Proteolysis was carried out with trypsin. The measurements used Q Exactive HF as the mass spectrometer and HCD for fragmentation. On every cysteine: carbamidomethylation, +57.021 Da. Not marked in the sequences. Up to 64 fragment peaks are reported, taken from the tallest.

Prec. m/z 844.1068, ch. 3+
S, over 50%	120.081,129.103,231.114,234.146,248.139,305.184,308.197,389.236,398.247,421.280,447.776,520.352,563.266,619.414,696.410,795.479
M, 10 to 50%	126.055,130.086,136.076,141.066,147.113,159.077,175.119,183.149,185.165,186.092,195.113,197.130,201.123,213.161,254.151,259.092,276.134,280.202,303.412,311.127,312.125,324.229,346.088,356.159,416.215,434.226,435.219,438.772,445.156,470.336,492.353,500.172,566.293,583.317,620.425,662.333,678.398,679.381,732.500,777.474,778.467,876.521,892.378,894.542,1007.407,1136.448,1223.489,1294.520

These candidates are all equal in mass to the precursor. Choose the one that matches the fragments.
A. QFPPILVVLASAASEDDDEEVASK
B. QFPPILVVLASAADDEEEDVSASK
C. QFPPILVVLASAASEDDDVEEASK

C
Count of matched b and y ions: 14 for A, 10 for B and 16 for C.

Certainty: probable, 90%
Annotation:
120.081,F immonium
129.103,y1-H2O
130.086,y1-NH3
141.066,AS-H2O internal
147.113,y1
159.077,AS internal
185.165,LV-CO internal
195.113,PP internal
213.161,LV internal
234.146,y2
248.139,a2
259.092,EE internal
276.134,b2
305.184,y3
308.197,PPI internal
324.229,PIL internal
346.088,DDD internal
356.159,b3-NH3
416.215,y4-H2O
421.280,PPIL internal
434.226,y4
445.156,DDDV internal
520.352,PPILV internal
563.266,y5
566.293,b5-NH3
583.317,b5
619.414,PPILVV internal
662.333,y6
678.398,b6-H2O
679.381,b6-NH3
696.410,b6
777.474,b7-H2O
795.479,b7
876.521,b8-H2O
892.378,y8
894.542,b8
1007.407,y9
1136.448,y10
1223.489,y11
1294.520,y12